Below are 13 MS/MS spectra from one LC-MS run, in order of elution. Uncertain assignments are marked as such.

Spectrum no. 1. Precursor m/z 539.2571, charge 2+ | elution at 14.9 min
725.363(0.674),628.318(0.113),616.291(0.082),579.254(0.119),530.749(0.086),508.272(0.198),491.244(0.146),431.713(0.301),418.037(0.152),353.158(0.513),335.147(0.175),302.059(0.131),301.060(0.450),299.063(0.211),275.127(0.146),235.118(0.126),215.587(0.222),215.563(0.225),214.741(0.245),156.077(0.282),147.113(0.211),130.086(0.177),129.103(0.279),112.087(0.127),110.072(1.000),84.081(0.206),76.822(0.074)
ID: TNHPHSAGEK, probability 0.90
PTMs: none
Error: -0.3 ppm
Ions assigned: 84.08 -> immonium K-17 | 110.07 -> immonium H | 129.10 -> y(1)-18 | 130.09 -> y(1)-17 | 147.11 -> y(1) | 235.12 -> internal HP | 335.15 -> b(3)-18 | 353.16 -> b(3) | 431.71 -> y(8)(2+) | 491.24 -> y(5) | 530.75 -> p-17(2+) | 579.25 -> internal PHSAGE | 725.36 -> y(7)

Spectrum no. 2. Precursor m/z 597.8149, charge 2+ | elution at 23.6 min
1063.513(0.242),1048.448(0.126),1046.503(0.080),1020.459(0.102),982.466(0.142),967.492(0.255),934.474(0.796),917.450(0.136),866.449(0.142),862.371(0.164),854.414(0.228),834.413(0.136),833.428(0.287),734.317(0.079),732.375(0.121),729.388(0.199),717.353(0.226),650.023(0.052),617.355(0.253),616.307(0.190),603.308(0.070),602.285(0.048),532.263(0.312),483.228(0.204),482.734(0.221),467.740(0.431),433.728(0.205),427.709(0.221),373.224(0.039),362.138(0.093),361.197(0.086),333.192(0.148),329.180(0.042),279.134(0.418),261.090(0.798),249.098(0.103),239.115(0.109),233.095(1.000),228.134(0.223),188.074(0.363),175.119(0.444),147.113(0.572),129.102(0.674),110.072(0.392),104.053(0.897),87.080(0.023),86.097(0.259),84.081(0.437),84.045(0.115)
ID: VQTHLENPTR, probability 0.99
PTMs: none
Error: -0.0 ppm
Ions assigned: 84.05 -> immonium E-18 | 86.10 -> immonium L/I | 110.07 -> immonium H | 175.12 -> y(1) | 228.13 -> b(2) | 329.18 -> b(3) | 373.22 -> y(3) | 433.73 -> y(7)(2+) | 616.31 -> y(5) | 729.39 -> y(6) | 866.45 -> y(7) | 967.49 -> y(8)
Probable co-eluting peptide: METTDRQWK (2+), giving 147.11 -> y(1) | 261.09 -> b(2) | 333.19 -> y(2) | 362.14 -> b(3) | 617.36 -> y(4) | 732.38 -> y(5) | 734.32 -> b(6) | 833.43 -> y(6) | 862.37 -> b(7) | 934.47 -> y(7) | 1048.45 -> b(8) | 1063.51 -> y(8)

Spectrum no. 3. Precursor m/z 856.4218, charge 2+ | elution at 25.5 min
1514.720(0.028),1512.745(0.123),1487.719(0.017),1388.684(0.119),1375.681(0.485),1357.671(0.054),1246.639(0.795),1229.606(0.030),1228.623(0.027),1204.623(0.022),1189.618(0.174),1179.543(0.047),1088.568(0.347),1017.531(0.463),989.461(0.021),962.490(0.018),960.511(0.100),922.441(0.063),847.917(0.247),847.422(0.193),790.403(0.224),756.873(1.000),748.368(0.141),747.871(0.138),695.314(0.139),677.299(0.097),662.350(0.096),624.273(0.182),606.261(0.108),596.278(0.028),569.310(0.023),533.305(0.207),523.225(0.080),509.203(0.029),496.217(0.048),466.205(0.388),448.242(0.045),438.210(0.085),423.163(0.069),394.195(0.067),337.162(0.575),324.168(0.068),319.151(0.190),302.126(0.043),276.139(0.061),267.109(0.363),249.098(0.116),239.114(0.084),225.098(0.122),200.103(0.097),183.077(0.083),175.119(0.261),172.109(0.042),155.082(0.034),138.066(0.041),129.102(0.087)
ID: AQHEGTAGAVQEGSITR, probability 0.99
PTMs: none
Error: +0.3 ppm
Ions assigned: 172.11 -> a(2) | 175.12 -> y(1) | 183.08 -> b(2)-17 | 200.10 -> b(2) | 239.11 -> internal HE-28 | 249.10 -> internal HE-18 | 267.11 -> internal HE | 319.15 -> b(3)-18 | 337.16 -> b(3) | 438.21 -> a(4) | 466.21 -> b(4) | 523.23 -> b(5) | 533.31 -> y(5) | 596.28 -> a(6) | 606.26 -> b(6)-18 | 624.27 -> b(6) | 662.35 -> y(6) | 677.30 -> b(7)-18 | 695.31 -> b(7) | 747.87 -> y(15)-18(2+) | 748.37 -> y(15)-17(2+) | 756.87 -> y(15)(2+) | 790.40 -> y(7) | 847.42 -> p-18(2+) | 847.92 -> p-18(2+) 13C | 922.44 -> b(10) | 960.51 -> y(9) | 1017.53 -> y(10) | 1088.57 -> y(11) | 1179.54 -> b(12) | 1189.62 -> y(12) | 1228.62 -> y(13)-18 | 1229.61 -> y(13)-17 | 1246.64 -> y(13) | 1357.67 -> y(14)-18 | 1375.68 -> y(14) | 1512.75 -> y(15)

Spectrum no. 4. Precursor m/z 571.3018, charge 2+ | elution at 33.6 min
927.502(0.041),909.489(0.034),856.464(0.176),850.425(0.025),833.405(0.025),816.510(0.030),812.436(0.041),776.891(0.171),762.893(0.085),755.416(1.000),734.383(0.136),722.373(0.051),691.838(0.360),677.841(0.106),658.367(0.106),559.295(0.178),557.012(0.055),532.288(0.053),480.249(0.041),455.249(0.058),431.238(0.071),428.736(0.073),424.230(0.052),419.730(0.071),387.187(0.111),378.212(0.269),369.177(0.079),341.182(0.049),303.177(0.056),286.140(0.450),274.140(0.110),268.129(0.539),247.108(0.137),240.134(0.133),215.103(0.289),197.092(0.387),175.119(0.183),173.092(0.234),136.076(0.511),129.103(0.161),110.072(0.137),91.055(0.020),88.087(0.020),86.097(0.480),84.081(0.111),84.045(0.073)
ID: [+42.0106]-ATATPVQQQR, probability 0.99
PTMs: acetylation on the N-terminus
Error: +0.3 ppm
Ions assigned: 84.05 -> immonium Q-17 | 173.09 -> internal TA | 175.12 -> y(1) | 197.09 -> b(2)-18 | 215.10 -> b(2) | 268.13 -> b(3)-18 | 274.14 -> internal TAT | 286.14 -> b(3) | 303.18 -> y(2) | 369.18 -> b(4)-18 | 378.21 -> y(6)(2+) | 387.19 -> b(4) | 419.73 -> y(7)-18(2+) | 428.74 -> y(7)(2+) | 431.24 -> y(3) | 455.25 -> y(8)-18(2+) | 559.30 -> y(4) | 658.37 -> y(5) | 755.42 -> y(6) | 856.46 -> y(7) | 909.49 -> y(8)-18 | 927.50 -> y(8)

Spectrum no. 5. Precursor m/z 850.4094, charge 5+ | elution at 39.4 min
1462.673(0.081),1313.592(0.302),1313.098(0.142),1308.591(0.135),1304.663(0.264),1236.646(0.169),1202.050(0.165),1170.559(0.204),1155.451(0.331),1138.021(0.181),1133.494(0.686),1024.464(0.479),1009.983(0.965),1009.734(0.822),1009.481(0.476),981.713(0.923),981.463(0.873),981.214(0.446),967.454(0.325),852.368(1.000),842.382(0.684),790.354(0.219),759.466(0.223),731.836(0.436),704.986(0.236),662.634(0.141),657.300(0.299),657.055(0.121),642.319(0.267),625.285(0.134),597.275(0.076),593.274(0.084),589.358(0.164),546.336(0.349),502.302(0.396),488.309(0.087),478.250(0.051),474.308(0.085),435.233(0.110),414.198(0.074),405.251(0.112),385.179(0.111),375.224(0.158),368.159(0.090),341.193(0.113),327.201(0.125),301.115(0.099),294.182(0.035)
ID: VNLGENIEEAHATKEPIQEVNADANVGSGKPGEENEHHGK, probability 0.60
Ions assigned: 327.20 -> b(3) | 341.19 -> y(3) | 478.25 -> y(4) | 731.84 -> y(14)(2+) | 981.46 -> b(9)-17 | 1133.49 -> y(10) | 1138.02 -> y(22)(2+) | 1202.05 -> y(23)(2+) | 1462.67 -> y(14)

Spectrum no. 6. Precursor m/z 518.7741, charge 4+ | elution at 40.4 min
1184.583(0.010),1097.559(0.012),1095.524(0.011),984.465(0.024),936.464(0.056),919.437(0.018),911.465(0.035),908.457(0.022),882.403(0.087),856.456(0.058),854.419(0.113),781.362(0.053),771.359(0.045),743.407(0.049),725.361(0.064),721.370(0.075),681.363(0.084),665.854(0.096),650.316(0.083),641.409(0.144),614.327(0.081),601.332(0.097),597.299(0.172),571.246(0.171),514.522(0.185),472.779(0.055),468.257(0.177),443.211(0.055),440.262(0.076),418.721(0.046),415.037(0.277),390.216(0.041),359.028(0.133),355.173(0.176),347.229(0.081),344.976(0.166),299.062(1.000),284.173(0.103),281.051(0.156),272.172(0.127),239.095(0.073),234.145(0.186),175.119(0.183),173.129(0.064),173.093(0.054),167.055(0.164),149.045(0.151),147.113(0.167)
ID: QSRLEQEEQQRLAELSK, probability 0.90
PTMs: none
Error: +0.7 ppm
Ions assigned: 147.11 -> y(1) | 234.15 -> y(2) | 347.23 -> y(3) | 355.17 -> b(3)-17 | 468.26 -> b(4)-17 | 472.78 -> y(8)(2+) | 514.52 -> p-17(4+) | 597.30 -> b(5)-17 | 601.33 -> y(10)(2+) | 614.33 -> b(5) | 665.85 -> y(11)(2+) | 721.37 -> y(12)-17(2+) | 725.36 -> b(6)-17 | 854.42 -> b(14)-18(2+) | 911.47 -> b(15)-17(2+)

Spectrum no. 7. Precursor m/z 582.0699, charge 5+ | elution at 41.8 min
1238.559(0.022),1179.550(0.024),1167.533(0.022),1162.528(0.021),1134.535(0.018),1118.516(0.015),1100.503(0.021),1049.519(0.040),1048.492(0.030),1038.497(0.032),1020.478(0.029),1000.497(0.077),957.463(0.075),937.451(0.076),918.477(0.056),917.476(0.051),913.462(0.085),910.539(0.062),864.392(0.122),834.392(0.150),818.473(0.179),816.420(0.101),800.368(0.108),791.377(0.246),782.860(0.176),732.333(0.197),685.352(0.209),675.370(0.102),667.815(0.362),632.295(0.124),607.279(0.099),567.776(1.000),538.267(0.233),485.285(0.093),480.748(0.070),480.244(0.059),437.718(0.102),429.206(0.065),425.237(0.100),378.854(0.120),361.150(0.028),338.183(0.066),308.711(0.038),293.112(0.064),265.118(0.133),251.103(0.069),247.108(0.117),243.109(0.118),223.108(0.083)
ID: GGQYENFRVQYTEAEPYHNYRER, probability 0.90
PTMs: none
Error: -1.3 ppm
Ions assigned: 243.11 -> b(3) | 247.11 -> internal YT-18 | 265.12 -> internal YT | 293.11 -> internal YE | 378.85 -> y(8)(3+) | 429.21 -> y(6)-17(2+) | 437.72 -> y(6)(2+) | 567.78 -> y(8)(2+) | 632.30 -> y(9)(2+) | 667.82 -> y(10)(2+) | 732.33 -> y(11)(2+) | 782.86 -> y(12)(2+) | 791.38 -> y(18)(3+) | 834.39 -> y(19)(3+) | 864.39 -> y(13)(2+) | 1134.54 -> y(8) | 1162.53 -> b(10)-17 | 1179.55 -> b(10)

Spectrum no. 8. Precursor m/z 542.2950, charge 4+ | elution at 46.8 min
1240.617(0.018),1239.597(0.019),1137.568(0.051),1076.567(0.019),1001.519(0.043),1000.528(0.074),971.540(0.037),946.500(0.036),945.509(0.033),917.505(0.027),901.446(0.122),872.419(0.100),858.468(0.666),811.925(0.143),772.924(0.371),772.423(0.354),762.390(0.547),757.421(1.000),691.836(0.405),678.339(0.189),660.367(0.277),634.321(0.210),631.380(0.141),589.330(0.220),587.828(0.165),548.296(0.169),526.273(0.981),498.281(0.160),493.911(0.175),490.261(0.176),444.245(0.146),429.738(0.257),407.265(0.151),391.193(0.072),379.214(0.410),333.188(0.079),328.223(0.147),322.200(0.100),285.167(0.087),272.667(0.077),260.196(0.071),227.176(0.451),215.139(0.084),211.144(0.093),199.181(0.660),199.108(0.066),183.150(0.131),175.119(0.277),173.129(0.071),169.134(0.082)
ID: AGRPSGPPGRLQFSDVHFLK, probability 0.90
PTMs: none
Error: +0.7 ppm
Ions assigned: 260.20 -> y(2) | 272.67 -> y(4)(2+) | 285.17 -> b(3) | 322.20 -> y(5)(2+) | 407.27 -> y(3) | 498.28 -> a(6) | 526.27 -> b(6) | 587.83 -> b(12)(2+) | 762.39 -> b(15)(2+) | 772.42 -> y(13)(2+) | 772.92 -> y(13)(2+) 13C | 811.93 -> b(16)(2+) | 1001.52 -> b(19)-18(2+)
Probable co-eluting peptide: LITPAVVSER (2+), giving 175.12 -> y(1) | 227.18 -> b(2) | 328.22 -> b(3) | 391.19 -> y(3) | 490.26 -> y(4) | 589.33 -> y(5) | 660.37 -> y(6) | 757.42 -> y(7) | 858.47 -> y(8)

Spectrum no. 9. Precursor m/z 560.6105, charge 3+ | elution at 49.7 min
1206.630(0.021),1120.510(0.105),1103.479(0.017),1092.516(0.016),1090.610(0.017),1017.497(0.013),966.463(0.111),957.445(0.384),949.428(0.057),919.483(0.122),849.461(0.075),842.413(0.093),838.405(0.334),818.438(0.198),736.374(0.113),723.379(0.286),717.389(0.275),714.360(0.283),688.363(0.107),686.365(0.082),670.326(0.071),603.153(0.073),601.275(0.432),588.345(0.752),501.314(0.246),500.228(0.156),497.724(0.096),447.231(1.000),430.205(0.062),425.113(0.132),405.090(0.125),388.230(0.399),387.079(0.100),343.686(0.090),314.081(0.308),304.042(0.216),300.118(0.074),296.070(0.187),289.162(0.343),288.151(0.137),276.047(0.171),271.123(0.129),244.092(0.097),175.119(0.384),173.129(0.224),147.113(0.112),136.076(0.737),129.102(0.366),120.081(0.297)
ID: MRPDTLQDYIGQSR, probability 0.99
PTMs: none
Error: -0.0 ppm
Ions assigned: 136.08 -> immonium Y | 175.12 -> y(1) | 244.09 -> internal QD | 271.12 -> b(2)-17 | 288.15 -> b(2) | 430.21 -> y(4)-17 | 447.23 -> y(4) | 500.23 -> b(4) | 601.28 -> b(5) | 686.37 -> a(6) | 714.36 -> b(6) | 723.38 -> y(6) | 838.41 -> y(7) | 842.41 -> b(7) | 957.45 -> b(8) | 966.46 -> y(8) | 1092.52 -> a(9) | 1103.48 -> b(9)-17 | 1120.51 -> b(9)

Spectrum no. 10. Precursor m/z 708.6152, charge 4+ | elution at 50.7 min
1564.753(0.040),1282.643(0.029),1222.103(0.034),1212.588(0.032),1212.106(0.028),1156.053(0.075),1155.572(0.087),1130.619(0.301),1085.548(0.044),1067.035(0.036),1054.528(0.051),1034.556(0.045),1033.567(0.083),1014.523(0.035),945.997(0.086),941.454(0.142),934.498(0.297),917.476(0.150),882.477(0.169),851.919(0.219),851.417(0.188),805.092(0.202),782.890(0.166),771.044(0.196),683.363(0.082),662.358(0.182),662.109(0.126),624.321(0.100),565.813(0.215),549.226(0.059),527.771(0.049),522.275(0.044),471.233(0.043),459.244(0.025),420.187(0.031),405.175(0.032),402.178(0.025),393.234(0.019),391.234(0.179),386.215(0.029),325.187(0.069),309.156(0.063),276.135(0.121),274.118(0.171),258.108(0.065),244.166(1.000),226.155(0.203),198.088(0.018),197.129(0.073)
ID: GSFQEVHRPPGLQMHPVQSQSLFPK, probability 0.90
PTMs: none
Error: -0.7 ppm
Ions assigned: 197.13 -> internal PV | 226.16 -> y(2)-18 | 244.17 -> y(2) | 258.11 -> internal QE | 274.12 -> b(3)-18 | 276.14 -> internal FQ | 325.19 -> internal PVQ | 391.23 -> y(3) | 393.23 -> internal VHR | 402.18 -> b(4)-18 | 405.18 -> internal FQE | 420.19 -> b(4) | 459.24 -> y(8)-17(2+) | 471.23 -> b(8)(2+) | 522.28 -> internal EVHR | 549.23 -> b(5) | 565.81 -> y(10)(2+) | 624.32 -> internal PPGLQM | 782.89 -> b(14)(2+) | 851.42 -> b(15)(2+) | 851.92 -> b(15)(2+) 13C | 917.48 -> y(8)-17 | 934.50 -> y(8) | 941.45 -> b(8) | 946.00 -> y(17)(2+) | 1033.57 -> y(9) | 1130.62 -> y(10) | 1155.57 -> b(21)-18(2+) | 1156.05 -> b(21)-17(2+) | 1212.11 -> b(22)-18(2+) | 1212.59 -> b(22)-17(2+)

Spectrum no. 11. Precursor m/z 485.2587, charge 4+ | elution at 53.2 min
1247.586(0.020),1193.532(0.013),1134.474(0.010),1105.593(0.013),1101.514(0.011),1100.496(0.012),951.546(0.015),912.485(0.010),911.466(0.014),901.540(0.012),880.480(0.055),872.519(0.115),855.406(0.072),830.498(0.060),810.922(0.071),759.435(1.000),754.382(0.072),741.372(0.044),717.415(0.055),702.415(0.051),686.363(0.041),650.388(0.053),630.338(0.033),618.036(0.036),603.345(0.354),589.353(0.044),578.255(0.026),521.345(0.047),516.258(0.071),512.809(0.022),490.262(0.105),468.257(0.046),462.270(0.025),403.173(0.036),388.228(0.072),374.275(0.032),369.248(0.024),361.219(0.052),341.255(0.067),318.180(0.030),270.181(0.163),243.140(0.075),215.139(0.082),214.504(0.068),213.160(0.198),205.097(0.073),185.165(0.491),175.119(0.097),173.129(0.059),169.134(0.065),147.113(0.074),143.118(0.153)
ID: FGIIMRDPQTEEFKVK, probability 0.90
PTMs: none
Error: -1.2 ppm
Ions assigned: 147.11 -> y(1) | 205.10 -> b(2) | 318.18 -> b(3) | 374.28 -> y(3) | 521.35 -> y(4) | 650.39 -> y(5) | 754.38 -> y(12)(2+) | 810.92 -> y(13)(2+) | 880.48 -> y(7) | 912.49 -> b(8)-18 | 1105.59 -> y(9)

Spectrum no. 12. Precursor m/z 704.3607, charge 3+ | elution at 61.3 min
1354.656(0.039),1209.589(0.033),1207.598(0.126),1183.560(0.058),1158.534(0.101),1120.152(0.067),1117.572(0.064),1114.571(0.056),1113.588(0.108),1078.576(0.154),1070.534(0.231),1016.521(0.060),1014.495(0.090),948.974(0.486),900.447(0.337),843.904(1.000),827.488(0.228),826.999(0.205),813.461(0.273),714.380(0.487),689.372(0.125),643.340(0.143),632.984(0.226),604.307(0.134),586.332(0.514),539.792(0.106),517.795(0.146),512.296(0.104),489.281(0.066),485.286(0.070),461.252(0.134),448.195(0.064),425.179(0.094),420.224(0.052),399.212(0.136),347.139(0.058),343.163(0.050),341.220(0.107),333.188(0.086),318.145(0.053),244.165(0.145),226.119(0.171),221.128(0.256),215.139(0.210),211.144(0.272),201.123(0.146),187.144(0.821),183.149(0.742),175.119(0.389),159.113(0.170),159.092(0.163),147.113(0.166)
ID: TLPLSGSTFHDQIAMLSHR, probability 0.99
PTMs: none
Error: -1.3 ppm
Ions assigned: 175.12 -> y(1) | 183.15 -> internal LP-28 | 187.14 -> a(2) | 201.12 -> internal LS | 211.14 -> internal LP | 215.14 -> b(2) | 399.21 -> y(3) | 512.30 -> y(4) | 604.31 -> y(10)(2+) | 632.98 -> y(17)(3+) | 643.34 -> y(5) | 714.38 -> y(6) | 843.90 -> y(15)(2+) | 900.45 -> b(17)(2+) | 948.97 -> y(17)(2+) | 1070.53 -> y(9) | 1207.60 -> y(10) | 1354.66 -> y(11)

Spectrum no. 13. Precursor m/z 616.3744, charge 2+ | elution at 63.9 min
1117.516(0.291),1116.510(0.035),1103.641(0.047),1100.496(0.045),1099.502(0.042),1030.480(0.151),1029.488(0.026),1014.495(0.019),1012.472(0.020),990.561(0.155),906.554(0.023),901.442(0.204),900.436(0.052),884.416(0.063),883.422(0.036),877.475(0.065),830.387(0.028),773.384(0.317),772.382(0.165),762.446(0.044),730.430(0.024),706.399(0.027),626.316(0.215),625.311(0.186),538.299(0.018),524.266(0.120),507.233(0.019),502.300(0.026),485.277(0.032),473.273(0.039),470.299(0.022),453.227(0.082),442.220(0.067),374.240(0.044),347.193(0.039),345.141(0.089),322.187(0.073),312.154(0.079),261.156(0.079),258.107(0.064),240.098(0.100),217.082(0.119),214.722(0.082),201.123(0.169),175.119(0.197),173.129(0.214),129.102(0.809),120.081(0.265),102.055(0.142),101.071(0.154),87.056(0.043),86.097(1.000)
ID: KILDLFQLNK, probability 0.99
PTMs: none
Error: +0.5 ppm
Ions assigned: 86.10 -> immonium L/I | 87.06 -> immonium N | 101.07 -> immonium Q | 120.08 -> immonium F | 129.10 -> y(1)-18 | 261.16 -> y(2) | 374.24 -> y(3) | 470.30 -> b(4) | 485.28 -> y(4)-17 | 502.30 -> y(4) | 762.45 -> y(6) | 877.48 -> y(7) | 990.56 -> y(8) | 1103.64 -> y(9)

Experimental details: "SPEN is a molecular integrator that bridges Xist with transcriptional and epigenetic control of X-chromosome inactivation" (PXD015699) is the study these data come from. Sampled organism(s): Mus musculus. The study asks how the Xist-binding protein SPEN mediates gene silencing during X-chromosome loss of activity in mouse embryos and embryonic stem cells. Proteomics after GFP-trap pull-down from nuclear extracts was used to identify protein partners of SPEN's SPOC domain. Nuclear extracts from 50 million cells, sonication and Benzonase digestion, overnight GFP-trap magnetic agarose immunoprecipitation, five washes. The sample: material: nuclear extract; extract: GFP-trap immunoprecipitate. The protease used was trypsin. The fragmentation method was HCD, and the measurements were made on Q Exactive HF-X.